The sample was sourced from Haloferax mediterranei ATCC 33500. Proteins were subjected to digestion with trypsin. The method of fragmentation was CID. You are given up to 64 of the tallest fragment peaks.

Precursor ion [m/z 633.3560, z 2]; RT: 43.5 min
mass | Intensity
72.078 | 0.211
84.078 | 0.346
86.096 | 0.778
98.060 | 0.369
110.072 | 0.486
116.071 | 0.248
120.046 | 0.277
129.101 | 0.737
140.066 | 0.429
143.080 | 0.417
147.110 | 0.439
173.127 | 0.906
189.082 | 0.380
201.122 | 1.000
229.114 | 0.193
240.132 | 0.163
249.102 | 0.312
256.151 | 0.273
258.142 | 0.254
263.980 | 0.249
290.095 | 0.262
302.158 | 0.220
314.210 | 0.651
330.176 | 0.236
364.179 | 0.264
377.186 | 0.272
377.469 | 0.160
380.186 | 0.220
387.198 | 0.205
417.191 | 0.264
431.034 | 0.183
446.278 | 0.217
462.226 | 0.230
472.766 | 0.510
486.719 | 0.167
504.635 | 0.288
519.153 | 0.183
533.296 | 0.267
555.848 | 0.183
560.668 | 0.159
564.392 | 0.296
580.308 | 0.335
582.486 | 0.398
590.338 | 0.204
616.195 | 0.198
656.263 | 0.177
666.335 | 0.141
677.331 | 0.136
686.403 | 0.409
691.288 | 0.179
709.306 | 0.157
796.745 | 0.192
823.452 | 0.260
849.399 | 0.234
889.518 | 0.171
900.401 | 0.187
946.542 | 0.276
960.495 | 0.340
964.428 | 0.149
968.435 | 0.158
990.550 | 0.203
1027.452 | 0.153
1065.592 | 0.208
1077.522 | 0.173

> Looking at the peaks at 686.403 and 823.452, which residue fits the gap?
A difference of 137.049 is observed; it matches histidine (H), residue mass 137.059.

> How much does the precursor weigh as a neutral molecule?
Computed: 1264.697 Da. Method: (m/z − 1.00728) × 2.

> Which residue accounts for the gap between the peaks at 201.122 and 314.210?
The observed gap, 113.088, agrees with the residue mass of leucine or isoleucine (L/I), 113.084.

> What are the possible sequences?
SIIEHPLVTEK
How sure: high
Could also be: none

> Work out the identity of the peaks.
147.110 → y1
686.403 → y6
823.452 → y7
1065.592 → y9
533.296 → y9 2+
201.122 → b2
314.210 → b3
580.308 → b5
889.518 → b8
990.550 → b9
129.101 → y1-H2O
258.142 → y2-H2O
330.176 → b6-H2O 2+
173.127 → a2
72.078 → imm. V
86.096 → imm. L/I
110.072 → imm. H

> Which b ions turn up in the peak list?
b2, b3, b5, b8 and b9.